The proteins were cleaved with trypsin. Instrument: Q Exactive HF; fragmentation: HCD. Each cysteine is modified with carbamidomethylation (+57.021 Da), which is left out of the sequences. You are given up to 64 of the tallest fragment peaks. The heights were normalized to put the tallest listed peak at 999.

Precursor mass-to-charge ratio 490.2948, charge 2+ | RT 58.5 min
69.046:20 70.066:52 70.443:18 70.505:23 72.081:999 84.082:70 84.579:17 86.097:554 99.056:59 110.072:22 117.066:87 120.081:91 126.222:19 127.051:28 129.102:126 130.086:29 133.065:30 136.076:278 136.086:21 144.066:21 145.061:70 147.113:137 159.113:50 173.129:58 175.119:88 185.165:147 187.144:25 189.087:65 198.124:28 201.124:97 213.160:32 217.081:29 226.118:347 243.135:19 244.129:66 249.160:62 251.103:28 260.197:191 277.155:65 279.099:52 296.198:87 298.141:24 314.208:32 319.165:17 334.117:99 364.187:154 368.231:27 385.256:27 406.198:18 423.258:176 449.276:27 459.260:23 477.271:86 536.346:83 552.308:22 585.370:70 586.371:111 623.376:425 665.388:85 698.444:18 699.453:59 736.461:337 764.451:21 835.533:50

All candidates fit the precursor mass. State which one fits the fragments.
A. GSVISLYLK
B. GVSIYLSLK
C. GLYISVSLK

The peptide is GSVISLYLK (A).

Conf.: almost certain
Fragment annotation: 147.113 -> y1+ +K, 260.197 -> y2+ +L, 423.258 -> y3+ +Y, 536.346 -> y4+ +L, 623.376 -> y5+ +S, 736.461 -> y6+ +I, 835.533 -> y7+ +V, 145.061 -> b2+ +GS, 244.129 -> b3+ +V, 129.102 -> y1-H2O+, 130.086 -> y1-NH3+, 127.051 -> b2-H2O+, 226.118 -> b3-H2O+, 117.066 -> a2+, 173.129 -> internal-IS-CO, 185.165 -> internal-VI-CO, 201.124 -> internal-IS, 213.160 -> internal-VI, 249.160 -> internal-LY-CO, 277.155 -> internal-LY, 296.198 -> internal-ISL-H2O, 314.208 -> internal-ISL, 364.187 -> internal-SLY, 477.271 -> internal-ISLY, 72.081 -> Imm-V, 84.082 -> Imm-K-NH3, 86.097 -> Imm-L/I, 136.076 -> Imm-Y